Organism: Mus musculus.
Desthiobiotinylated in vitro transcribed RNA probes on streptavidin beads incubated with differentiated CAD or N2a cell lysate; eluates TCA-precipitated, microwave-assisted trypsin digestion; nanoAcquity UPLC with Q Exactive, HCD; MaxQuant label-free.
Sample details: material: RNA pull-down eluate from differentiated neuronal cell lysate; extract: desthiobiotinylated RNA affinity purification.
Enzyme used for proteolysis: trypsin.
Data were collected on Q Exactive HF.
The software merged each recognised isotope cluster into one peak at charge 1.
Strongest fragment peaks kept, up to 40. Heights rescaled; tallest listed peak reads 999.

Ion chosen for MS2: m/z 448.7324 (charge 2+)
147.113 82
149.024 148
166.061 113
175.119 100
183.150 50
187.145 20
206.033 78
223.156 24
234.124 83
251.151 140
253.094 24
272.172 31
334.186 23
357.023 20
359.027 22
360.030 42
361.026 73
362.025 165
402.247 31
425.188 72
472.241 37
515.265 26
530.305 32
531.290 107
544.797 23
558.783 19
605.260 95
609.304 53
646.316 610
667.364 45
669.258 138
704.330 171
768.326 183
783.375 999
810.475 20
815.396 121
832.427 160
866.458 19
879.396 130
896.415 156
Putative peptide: IHDENLR [confident]
Modified residues: none | Chemical formula: C37H61N13O13 | Calculated mass: 895.4512 Da | Cleavages seen: 5 of 6 | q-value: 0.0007 | Protein match: Luc7-like protein 3 (Luc7l3, Q5SUF2) | Position in protein: 61-67 | Residues the ladder does not order: N5-L6
Fragment ions:
175.119 → y1
402.247 → y3
531.290 → y4
646.316 → y5
783.375 → y6
251.151 → b2
704.330 → b6-H2O
223.156 → a2
253.094 → int(HD)